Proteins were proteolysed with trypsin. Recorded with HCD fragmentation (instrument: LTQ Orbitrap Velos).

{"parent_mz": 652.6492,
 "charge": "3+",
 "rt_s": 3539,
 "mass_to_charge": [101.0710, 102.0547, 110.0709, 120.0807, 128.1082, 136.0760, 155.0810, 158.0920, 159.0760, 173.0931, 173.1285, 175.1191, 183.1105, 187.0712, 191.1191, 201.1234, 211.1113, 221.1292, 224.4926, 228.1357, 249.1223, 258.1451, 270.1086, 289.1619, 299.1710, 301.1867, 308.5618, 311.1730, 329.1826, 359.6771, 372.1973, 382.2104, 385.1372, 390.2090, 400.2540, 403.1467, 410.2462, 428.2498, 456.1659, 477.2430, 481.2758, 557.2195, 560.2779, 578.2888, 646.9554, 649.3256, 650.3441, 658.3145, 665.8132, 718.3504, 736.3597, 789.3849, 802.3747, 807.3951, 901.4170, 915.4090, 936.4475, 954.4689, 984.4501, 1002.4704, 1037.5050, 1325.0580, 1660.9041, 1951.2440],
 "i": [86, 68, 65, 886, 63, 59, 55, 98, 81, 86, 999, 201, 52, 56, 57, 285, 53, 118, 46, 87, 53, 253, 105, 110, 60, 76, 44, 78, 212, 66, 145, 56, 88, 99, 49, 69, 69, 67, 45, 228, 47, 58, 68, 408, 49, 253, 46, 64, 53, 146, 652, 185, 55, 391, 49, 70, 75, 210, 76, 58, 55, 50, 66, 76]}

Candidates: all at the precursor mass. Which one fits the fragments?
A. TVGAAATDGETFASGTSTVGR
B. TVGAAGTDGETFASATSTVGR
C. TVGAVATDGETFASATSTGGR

C. How many b and y ions match? 4 for A, 4 for B and 14 for C.

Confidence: near certain, 99%
Identified fragments:
ion	m/z
y(1)	175.12
y(3)	289.16
y(4)	390.21
y(5)	477.24
y(6)	578.29
y(7)	649.33
y(8)	736.36
y(9)	807.40
y(10)	954.47
b(2)	201.12
b(3)	258.15
b(4)	329.18
b(5)	428.25
b(11)	1002.47
y(1)-17	158.09
y(4)-18	372.20
y(6)-18	560.28
y(8)-18	718.35
y(8)-18^2	359.68
y(9)-18	789.38
y(10)-18	936.45
y(11)-18	1037.51
b(2)-18	183.11
b(4)-18	311.17
b(6)-18	481.28
a(2)	173.13
a(4)	301.19
a(5)	400.25
internal AT-18	155.08
internal AS	159.08
internal AT	173.09
internal GE	187.07
internal TF-28	221.13
internal VGA	228.14
internal TF	249.12
internal GAVA	299.17
internal TDGE	403.15
E immonium	102.05
F immonium	120.08